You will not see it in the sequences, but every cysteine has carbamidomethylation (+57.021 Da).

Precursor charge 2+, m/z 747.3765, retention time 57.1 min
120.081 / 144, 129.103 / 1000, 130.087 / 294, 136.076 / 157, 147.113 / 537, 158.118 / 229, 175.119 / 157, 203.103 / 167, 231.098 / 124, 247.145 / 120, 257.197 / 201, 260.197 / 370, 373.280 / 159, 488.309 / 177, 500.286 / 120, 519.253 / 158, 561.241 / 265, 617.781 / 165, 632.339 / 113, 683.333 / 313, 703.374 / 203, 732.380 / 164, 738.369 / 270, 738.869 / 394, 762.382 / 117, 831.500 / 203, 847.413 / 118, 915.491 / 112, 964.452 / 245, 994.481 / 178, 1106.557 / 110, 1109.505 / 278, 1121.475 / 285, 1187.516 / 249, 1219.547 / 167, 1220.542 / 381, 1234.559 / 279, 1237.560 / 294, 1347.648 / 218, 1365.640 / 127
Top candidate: KKQDFDEDDILK - high
Formula: C65H104N16O24; Precursor error: -1.7 ppm; Intensity explained: 77%; Bond coverage: 10 of 11; Taxon: Homo sapiens
Assigned peaks: 120.081 [imm. F] | 129.103 [y1-H2O] | 130.087 [y1-NH3] | 147.113 [y1] | 257.197 [b2] | 260.197 [y2] | 373.280 [y3] | 488.309 [y4] | 500.286 [b4] | 519.253 [internal KQDF] | 561.241 [b9 2+] | 617.781 [b10 2+] | 683.333 [y11 2+] | 732.380 [y6] | 738.369 [precursor-H2O 2+] | 738.869 [precursor-NH3 2+] | 762.382 [b6] | 847.413 [y7] | 994.481 [y8] | 1109.505 [y9] | 1121.475 [b9] | 1219.547 [y10-H2O] | 1220.542 [y10-NH3] | 1234.559 [b10] | 1237.560 [y10] | 1347.648 [b11] | 1365.640 [y11]

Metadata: Taxonomy: Homo sapiens. Digestion: trypsin. Fragmentation used: HCD.